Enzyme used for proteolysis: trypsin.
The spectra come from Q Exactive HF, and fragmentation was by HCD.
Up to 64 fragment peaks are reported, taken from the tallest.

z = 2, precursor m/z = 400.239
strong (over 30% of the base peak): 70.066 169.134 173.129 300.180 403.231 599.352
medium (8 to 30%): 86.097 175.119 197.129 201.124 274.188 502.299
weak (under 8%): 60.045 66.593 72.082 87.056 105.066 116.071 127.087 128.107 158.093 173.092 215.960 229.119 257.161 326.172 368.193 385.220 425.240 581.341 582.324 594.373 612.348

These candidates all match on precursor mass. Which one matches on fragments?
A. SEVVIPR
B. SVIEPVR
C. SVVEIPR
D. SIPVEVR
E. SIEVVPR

Choose D, SIPVEVR. Matched fragment ions of the b and y series: 1 for A, 2 for B, 1 for C, 7 for D and 4 for E.

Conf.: 0.99
Matched peaks: 60.045 is a1 | 70.066 is imm. P | 72.082 is imm. V | 86.097 is imm. L/I | 158.093 is y1-NH3 | 169.134 is internal-PV-CO | 173.129 is a2 | 175.119 is y1 | 197.129 is internal-PV | 201.124 is b2 | 229.119 is internal-VE | 257.161 is y2-NH3 | 274.188 is y2 | 300.180 is y5 2+ | 326.172 is internal-PVE | 385.220 is y3-H2O | 403.231 is y3 | 425.240 is internal-PVEV | 502.299 is y4 | 581.341 is y5-H2O | 582.324 is y5-NH3 | 599.352 is y5